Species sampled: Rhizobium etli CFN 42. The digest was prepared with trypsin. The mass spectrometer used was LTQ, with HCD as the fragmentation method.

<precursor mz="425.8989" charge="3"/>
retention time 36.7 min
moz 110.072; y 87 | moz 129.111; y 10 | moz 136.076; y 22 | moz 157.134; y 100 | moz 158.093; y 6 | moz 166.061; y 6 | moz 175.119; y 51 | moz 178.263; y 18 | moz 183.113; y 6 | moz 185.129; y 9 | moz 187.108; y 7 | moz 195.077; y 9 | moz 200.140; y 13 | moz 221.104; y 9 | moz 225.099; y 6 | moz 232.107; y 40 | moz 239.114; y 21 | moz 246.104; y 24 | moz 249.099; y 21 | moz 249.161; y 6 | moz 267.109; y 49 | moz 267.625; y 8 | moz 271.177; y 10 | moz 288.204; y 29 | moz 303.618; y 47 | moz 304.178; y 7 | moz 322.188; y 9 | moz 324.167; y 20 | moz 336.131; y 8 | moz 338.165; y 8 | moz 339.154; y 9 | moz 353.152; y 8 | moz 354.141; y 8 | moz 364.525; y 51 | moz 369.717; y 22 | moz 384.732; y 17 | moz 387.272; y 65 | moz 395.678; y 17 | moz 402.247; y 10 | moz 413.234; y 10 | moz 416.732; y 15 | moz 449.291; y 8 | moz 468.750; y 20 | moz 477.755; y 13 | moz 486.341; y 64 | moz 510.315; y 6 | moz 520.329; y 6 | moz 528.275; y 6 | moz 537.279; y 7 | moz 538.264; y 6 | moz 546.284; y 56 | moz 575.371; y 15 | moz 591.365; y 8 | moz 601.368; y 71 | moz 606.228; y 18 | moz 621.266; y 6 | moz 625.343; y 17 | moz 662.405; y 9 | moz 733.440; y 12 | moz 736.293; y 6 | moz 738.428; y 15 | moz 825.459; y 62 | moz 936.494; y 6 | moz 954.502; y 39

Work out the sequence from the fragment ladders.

The 3+ precursor ion, m/z 425.8989, has neutral mass 1274.675 Da.

For the y series, read from the C-terminus and start from water plus a proton (19.018):
y1 175.119: +156.101 = R
y2 288.204: +113.085 = L/I
y3 387.272: +99.068 = V
y4 486.341: +99.069 = V
y5 601.368: +115.027 = D
y6 738.428: +137.060 = H
y7 825.459: +87.031 = S
y8 954.502: +129.043 = E
From the last y ion to the intact peptide (MH+): 321.18 = a gap of unknown composition

b series read N-terminus first; origin at a proton (1.007):
b2 185.129: +184.122 = maybe A + L/I; order not shown
b3 322.188: +137.059 = H
b5 538.264: +216.076 = maybe D + T, or E + S; order not shown

The steps fix <gap 184.122>HESHDVVLR, where a mass stands for residues that they leave open. Any L could be I.

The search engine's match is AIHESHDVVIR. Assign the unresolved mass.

The gap of 184.122 is AI, calculated 184.121.
Its calculated mass is 1274.673 Da, and the precursor gives 1274.675.

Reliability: near certain, 99%
Fragment annotation: imm H = 110.072; a2 = 157.134; y1-17 = 158.093; y1 = 175.119; b2 = 185.129; int SH = 225.099; int HE-28 = 239.114; int HE-18 = 249.099; int HE = 267.109; y2-17 = 271.177; y2 = 288.204; b3-18 = 304.178; b3 = 322.188; int HES-18 = 336.131; b6^2 = 338.165; int HES = 354.141; y9^3 = 364.525; y6^2 = 369.717; y3 = 387.272; b7^2 = 395.678; y7^2 = 413.234; y8-18^2 = 468.750; y8^2 = 477.755; y4 = 486.341; y9-18^2 = 537.279; b5 = 538.264; y9^2 = 546.284; y5 = 601.368; y6 = 738.428; y7 = 825.459; y8-18 = 936.494; y8 = 954.502